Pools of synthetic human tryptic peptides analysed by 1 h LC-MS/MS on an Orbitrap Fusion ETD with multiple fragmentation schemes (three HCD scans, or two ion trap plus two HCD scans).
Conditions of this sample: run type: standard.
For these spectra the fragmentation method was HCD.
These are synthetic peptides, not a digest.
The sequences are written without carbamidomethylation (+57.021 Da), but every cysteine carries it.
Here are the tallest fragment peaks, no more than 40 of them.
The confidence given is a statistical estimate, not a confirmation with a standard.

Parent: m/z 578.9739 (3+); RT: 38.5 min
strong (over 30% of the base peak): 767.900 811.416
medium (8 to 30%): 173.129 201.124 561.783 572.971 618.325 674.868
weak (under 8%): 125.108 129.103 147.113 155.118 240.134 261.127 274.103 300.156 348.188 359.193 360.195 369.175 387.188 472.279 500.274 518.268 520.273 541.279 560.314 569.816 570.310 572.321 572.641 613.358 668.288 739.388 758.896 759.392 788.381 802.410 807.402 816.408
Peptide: LSGELISMRDLTASNK (confidence 0.99)
Mods: none
Chemical formula: C72H127N21O26S
Error: +1.0 ppm
Explained intensity: 93%
Precursor neutral mass: 1733.900 Da
Residues whose order the peaks leave open: M8-L11, T12-A13, S14-N15
Assignments: 767.900 is y14++, 811.416 is y15++, 674.868 is y12++, 201.124 is b2+, 618.325 is y11++, 572.971 is precursor-H2O+++, 173.129 is a2+, 561.783 is y10++, 739.388 is y13++, 802.410 is y15-H2O++, 387.188 is b4+, 500.274 is b5+, 240.134 is b3-H2O+, 129.103 is y1-H2O+, 759.392 is y14-NH3++, 520.273 is y5+, 758.896 is y14-H2O++, 518.268 is y9++, 359.193 is a4+, 274.103 is internal SGE, 369.175 is b4-H2O+, 541.279 is y15+++, 300.156 is internal GEL, 472.279 is a5+, 147.113 is y1+, 613.358 is b6+, 348.188 is y3+